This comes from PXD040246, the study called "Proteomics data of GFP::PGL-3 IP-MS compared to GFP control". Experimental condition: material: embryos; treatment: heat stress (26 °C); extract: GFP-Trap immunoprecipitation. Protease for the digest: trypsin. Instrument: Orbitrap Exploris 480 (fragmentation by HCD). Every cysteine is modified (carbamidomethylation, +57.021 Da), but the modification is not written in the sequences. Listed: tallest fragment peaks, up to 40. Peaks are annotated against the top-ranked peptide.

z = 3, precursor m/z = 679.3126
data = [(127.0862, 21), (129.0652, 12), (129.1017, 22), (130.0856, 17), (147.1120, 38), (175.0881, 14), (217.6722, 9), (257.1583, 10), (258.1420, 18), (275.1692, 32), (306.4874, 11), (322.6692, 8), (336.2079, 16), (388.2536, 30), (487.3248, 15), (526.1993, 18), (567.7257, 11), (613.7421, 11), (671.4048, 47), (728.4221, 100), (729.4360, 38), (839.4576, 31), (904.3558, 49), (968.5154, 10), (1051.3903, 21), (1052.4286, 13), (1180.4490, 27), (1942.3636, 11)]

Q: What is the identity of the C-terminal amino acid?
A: Lysine, symbol K.

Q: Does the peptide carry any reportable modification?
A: Yes. Modification entry: oxidation on M10.

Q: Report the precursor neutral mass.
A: It comes to 2034.916 Da, via (m/z − 1.00728) × 3.

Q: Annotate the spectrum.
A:
y1 +K: 147.11
y2 +Q: 275.17
y3 +I: 388.25
y4 +V: 487.32
y6 +PS: 671.40
y6++: 336.21
y7 +G: 728.42
b9: 904.36
b10 +M[Oxidation]: 1051.39
b10++: 526.20
y1-H2O: 129.10
y1-NH3: 130.09
y2-H2O: 257.16
y2-NH3: 258.14
y8-NH3: 839.46
a2: 175.09

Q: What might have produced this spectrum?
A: AMTHSFGGDM[Oxidation]EQGPSVIQK (good); alternatively AM[Oxidation]THSFGGDMEQGPSVIQK (speculative)
Same sequence; the site is what is uncertain.

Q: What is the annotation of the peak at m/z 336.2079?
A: m/z 336.2079 is identified as y6++, representing the last 6 residues (PSVIQK), charge 2+.

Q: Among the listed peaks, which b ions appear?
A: b9 and b10.